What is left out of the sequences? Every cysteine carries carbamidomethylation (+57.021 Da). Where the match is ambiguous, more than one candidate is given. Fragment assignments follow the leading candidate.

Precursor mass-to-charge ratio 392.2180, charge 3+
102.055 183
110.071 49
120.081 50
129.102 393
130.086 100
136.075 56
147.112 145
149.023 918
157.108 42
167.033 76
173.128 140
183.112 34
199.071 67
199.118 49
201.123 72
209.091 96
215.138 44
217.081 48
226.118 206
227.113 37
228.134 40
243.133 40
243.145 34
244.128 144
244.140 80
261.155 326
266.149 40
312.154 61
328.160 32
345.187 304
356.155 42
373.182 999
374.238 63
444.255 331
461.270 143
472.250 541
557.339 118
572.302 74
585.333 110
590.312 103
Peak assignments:
* 147.112 = y1 +K
* 261.155 = y2 +N
* 374.238 = y3 +L
* 461.270 = y4 +S
* 590.312 = y5 +E
* 244.140 = b2 +RS
* 373.182 = b3 +E
* 472.250 = b4 +V
* 585.333 = b5 +L
* 129.102 = y1-H2O
* 130.086 = y1-NH3
* 243.145 = y2-H2O
* 244.128 = y2-NH3
* 572.302 = y5-H2O
* 227.113 = b2-NH3
* 356.155 = b3-NH3
* 345.187 = a3
* 444.255 = a4
* 557.339 = a5
* 173.128 = internal SL-CO
* 183.112 = internal SL-H2O
* 199.071 = internal SE-H2O
* 201.123 = internal SL
* 215.138 = internal LE-CO
* 217.081 = internal SE
* 228.134 = internal LN
* 243.133 = internal LE
* 102.055 = immonium E
Candidates:
#1 RSEVLESLNK, firm
Mods: none; Formula: C49H87N15O18; Intensity explained: 74%; Bonds covered: 8 of 9; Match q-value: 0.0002; Observed mass: 1173.632 Da; Residues whose order the peaks leave open: R1-S2

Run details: Sample from Rattus norvegicus. The sample: method: nanoLC-MS/MS, data-dependent acquisition, label-free. Digestion of the proteins employed trypsin.